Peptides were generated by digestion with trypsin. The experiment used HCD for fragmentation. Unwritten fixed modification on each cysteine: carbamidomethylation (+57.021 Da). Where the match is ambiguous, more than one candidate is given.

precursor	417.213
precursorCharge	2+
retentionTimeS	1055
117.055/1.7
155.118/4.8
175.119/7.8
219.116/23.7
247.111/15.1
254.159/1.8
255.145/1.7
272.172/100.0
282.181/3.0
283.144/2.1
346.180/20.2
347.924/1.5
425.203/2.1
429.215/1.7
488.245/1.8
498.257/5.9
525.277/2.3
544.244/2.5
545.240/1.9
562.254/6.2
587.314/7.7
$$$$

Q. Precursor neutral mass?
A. Using (m/z − 1.00728) × 2, the mass is 832.411 Da.

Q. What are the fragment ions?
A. 175.119 is y1; 272.172 is y2; 488.245 is y4; 587.314 is y5; 247.111 is b2; 346.180 is b3; 562.254 is b5; 254.159 is y2-H2O; 255.145 is y2-NH3; 282.181 is b3-CH4SO; 429.215 is b4-H2O; 498.257 is b5-CH4SO; 544.244 is b5-H2O; 219.116 is a2

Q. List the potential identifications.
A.
1. M[+15.9949]VVTDPR (confidence 98%)

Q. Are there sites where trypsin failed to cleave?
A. No missed cleavages.

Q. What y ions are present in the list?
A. y1, y2, y4 and y5.

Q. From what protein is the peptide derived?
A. Pre-mRNA-processing factor 40 homolog B (PRPF40B, Q6NWY9), residues 304 to 310.